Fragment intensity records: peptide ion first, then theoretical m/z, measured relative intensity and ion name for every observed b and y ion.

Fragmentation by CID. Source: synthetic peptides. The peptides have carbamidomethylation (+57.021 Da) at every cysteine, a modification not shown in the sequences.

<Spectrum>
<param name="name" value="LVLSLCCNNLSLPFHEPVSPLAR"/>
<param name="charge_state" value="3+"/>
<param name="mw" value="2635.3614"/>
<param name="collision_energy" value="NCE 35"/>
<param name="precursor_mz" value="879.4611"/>
<mz>326.244 413.276 456.293 503.277 526.360 543.325 576.812 625.338 642.393 681.880 686.391 725.396 739.446 781.938 838.960 846.421 868.489 895.981 949.469 960.464 975.996 1005.548 1047.529 1056.012 1074.507 1091.045 1112.554 1152.616 1156.070 1187.591 1212.612 1231.632 1249.669 1274.623 1387.707</mz>
<abundance>3 3 3 5 3 2 2 54 1 18 2 21 18 9 8 3 11 7 3 2 31 1 11 100 5 1 32 2 72 5 30 2 3 3 5</abundance>
<annotation>"b3" "b4" "y4" "y9^2+" "b5" "y5" "y10^2+" "y11^2+" "y6" "y12^2+" "b6" "y13^2+" "y7" "y14^2+" "y15^2+" "b7" "y8" "y16^2+" "b16^2+" "b8" "y17^2+" "y9" "b18^2+" "y18^2+" "b9" "b19^2+" "y19^2+" "y10" "y20^2+" "b10" "y21^2+" "b22^2+" "y11" "b11" "b12"</annotation>
</Spectrum>

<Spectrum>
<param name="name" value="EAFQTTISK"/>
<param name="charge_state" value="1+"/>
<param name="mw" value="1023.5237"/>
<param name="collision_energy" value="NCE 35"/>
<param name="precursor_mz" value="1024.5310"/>
<mz>347.229 348.155 448.277 476.214 549.324 577.262 677.383 678.309 791.393 824.451 878.425 895.488</mz>
<abundance>25 4 67 21 100 10 48 44 46 90 19 56</abundance>
<annotation>"y3" "b3" "y4" "b4" "y5" "b5" "y6" "b6" "b7" "y7" "b8" "y8"</annotation>
</Spectrum>

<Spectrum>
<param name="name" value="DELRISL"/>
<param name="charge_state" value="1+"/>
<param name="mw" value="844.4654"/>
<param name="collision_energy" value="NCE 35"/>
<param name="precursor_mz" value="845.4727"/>
<mz>245.077 358.161 488.319 514.262 601.403 627.346 714.378 730.446</mz>
<abundance>2 2 7 13 100 3 6 72</abundance>
<annotation>"b2" "b3" "y4" "b4" "y5" "b5" "b6" "y6"</annotation>
</Spectrum>

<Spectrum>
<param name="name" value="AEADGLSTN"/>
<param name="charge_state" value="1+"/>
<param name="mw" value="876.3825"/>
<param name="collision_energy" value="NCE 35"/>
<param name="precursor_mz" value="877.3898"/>
<mz>272.124 321.140 387.151 434.225 444.173 491.246 557.257 606.273 644.289 677.310 745.336 806.353</mz>
<abundance>3 3 6 4 4 12 100 20 38 33 58 3</abundance>
<annotation>"b3" "y3" "b4" "y4" "b5" "y5" "b6" "y6" "b7" "y7" "b8" "y8"</annotation>
</Spectrum>

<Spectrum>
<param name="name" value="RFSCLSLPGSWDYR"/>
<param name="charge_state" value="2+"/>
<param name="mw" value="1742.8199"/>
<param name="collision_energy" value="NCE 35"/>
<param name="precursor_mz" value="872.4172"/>
<mz>304.177 338.182 453.209 497.243 551.240 597.301 639.289 664.324 726.321 751.356 783.342 785.361 794.367 864.440 880.395 993.479 1018.514 1080.511 1105.546 1193.595 1291.625 1406.652 1440.658 1569.715 1587.726</mz>
<abundance>2 72 2 2 2 1 2 3 2 6 3 1 2 70 11 4 3 5 3 3 4 100 3 5 6</abundance>
<annotation>"b2" "y2" "y3" "y8^2+" "b4" "y10^2+" "y4" "b5" "y5" "b6" "y6" "b13^2+" "y13^2+" "b7" "y7" "y8" "b9" "y9" "b10" "y10" "b11" "b12" "y12" "b13" "y13"</annotation>
</Spectrum>